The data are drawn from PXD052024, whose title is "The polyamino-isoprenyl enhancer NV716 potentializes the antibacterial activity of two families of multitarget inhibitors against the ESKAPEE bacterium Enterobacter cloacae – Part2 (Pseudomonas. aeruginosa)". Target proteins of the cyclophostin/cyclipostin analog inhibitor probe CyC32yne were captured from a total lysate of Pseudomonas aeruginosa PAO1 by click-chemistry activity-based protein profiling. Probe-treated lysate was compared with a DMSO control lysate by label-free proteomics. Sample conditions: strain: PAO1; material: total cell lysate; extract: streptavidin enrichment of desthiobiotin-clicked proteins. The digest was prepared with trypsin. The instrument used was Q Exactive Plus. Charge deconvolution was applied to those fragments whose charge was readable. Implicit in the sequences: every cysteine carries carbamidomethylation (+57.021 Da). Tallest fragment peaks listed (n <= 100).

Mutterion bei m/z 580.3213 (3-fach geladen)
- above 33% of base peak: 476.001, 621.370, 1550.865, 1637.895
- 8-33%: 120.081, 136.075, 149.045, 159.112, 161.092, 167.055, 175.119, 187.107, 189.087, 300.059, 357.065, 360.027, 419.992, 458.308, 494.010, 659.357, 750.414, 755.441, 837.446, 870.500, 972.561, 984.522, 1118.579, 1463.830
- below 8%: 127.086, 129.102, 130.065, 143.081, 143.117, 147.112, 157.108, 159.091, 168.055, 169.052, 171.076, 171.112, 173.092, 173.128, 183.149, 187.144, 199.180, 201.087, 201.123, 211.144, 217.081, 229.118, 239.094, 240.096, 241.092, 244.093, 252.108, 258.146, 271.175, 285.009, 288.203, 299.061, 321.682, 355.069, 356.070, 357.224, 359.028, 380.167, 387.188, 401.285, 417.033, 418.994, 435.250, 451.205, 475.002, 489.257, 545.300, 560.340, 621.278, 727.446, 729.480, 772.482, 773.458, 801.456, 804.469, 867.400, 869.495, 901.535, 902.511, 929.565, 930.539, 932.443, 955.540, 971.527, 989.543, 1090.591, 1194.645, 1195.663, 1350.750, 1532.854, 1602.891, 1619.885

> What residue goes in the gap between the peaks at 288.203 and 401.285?
The spacing of 113.082 matches leucine or isoleucine (L/I), whose residue mass is 113.084.

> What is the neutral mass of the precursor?
1737.942 Da, found by subtracting 1.00728 from the m/z and multiplying the difference by 3.

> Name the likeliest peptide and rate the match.
TSSLRPIFSEYGLIR
Confidence: 99%
Other candidates: none close

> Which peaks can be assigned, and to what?
y13 1550.865
y14 1637.895
y5 621.370
y4 458.308
y7 837.446
a2 161.092
F immonium 120.081
Y immonium 136.075
b7 755.441
y1 175.119
y6 750.414
b2 189.087
y12 1463.830
y8 984.522
b10 1118.579
b8 902.511
y14-H2O 1619.885
y13-H2O 1532.854
a7 727.446
int(PI-CO) 183.149
y10 1194.645
y11 1350.750
b5 545.300
b9 989.543
y2-NH3 271.175
int(GL-CO) 143.117
int(SLR) 357.224
y2 288.203
int(PI) 211.144
b9-H2O 971.527
b2-H2O 171.076
a10 1090.591
y3 401.285
int(SE) 217.081
b6++ 321.682
int(GL) 171.112
y1-H2O 157.108
int(SL) 201.123
int(SL-CO) 173.128

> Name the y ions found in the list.
y1, y2, y3, y4, y5, y6, y7, y8, y10, y11, y12, y13 and y14.

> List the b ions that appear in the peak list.
b2, b5, b6, b7, b8, b9 and b10.

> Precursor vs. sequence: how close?
The error is +0.4 ppm relative to the theoretical m/z of 580.3211.

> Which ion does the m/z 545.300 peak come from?
The m/z 545.300 peak is b5, meaning the first 5 residues (TSSLR), charge 1+.